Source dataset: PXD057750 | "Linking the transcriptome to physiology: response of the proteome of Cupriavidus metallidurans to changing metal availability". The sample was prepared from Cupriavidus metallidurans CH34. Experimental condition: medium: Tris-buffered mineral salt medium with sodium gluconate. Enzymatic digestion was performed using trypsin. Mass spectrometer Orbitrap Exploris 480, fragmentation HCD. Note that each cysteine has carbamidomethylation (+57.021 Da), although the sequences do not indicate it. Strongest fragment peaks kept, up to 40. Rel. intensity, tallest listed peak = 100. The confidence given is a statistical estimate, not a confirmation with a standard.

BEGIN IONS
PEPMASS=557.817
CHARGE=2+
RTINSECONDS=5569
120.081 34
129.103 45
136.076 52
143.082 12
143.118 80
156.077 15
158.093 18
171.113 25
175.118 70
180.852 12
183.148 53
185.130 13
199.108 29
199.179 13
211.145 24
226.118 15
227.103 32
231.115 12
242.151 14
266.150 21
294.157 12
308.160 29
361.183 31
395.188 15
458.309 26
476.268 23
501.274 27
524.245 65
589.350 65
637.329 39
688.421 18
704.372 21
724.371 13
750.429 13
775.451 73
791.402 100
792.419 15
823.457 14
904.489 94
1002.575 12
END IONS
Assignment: LPESVLAVMR
Probability correct: 0.99
Not ruled out: none
Formula: C49H87N13O14S
Taxon: Cupriavidus metallidurans
Precursor neutral mass: 1113.619 Da
Residues whose order the peaks leave open: A7-M9
Peak labels: 158.093 (y1-NH3+); 175.118 (y1+); 183.148 (a2+); 211.145 (b2+); 476.268 (y4+); 501.274 (y9++); 589.350 (y5+); 688.421 (y6+); 775.451 (y7+); 904.489 (y8+)